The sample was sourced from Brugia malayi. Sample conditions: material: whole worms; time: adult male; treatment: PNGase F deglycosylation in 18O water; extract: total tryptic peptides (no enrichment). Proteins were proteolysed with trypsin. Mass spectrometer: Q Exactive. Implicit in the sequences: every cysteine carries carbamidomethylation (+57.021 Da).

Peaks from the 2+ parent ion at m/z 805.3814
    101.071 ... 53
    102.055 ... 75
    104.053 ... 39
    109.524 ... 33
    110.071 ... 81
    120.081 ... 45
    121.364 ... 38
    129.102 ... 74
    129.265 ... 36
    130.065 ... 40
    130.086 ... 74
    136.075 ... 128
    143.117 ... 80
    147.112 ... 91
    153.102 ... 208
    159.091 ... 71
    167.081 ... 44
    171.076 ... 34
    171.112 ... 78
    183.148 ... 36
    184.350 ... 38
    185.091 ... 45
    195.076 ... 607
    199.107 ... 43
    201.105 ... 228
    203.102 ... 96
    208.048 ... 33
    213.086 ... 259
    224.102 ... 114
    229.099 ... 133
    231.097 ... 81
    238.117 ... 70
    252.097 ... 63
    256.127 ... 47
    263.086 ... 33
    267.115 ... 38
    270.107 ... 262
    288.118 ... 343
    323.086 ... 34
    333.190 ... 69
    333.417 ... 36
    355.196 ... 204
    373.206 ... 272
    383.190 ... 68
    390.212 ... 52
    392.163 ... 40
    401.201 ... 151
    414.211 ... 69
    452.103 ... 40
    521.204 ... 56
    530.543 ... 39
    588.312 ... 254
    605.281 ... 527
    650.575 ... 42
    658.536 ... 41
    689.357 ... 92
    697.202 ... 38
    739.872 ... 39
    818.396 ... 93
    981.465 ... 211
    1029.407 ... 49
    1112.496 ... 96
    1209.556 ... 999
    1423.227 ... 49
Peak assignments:
147.112,y1+
333.190,y2+
390.212,y3+
588.312,y5+
689.357,y6+
818.396,y7+
981.465,y8+
1112.496,y9+
1209.556,y10+
605.281,y10++
231.097,b2+
288.118,b3+
401.201,b4+
129.102,y1-H2O+
130.086,y1-NH3+
213.086,b2-H2O+
270.107,b3-H2O+
383.190,b4-H2O+
102.055,a1+
203.102,a2+
373.206,a4+
143.117,internal-GL-CO
171.112,internal-GL
199.107,internal-TP
201.105,internal-PM-CO
229.099,internal-PM
238.117,internal-PTG-H2O
256.127,internal-PTG
392.163,internal-PMY
521.204,internal-PMYE
104.053,imm M
136.075,imm Y
159.091,imm W
Sequence: ETGLPMYETPTGWK
Estimated confidence: 0.99
Modified residues: none
Precursor error: -0.7 ppm
Matched intensity: 70%
Protein's organism: Brugia malayi
Residues the ladder does not order: E1-T2, P10-T11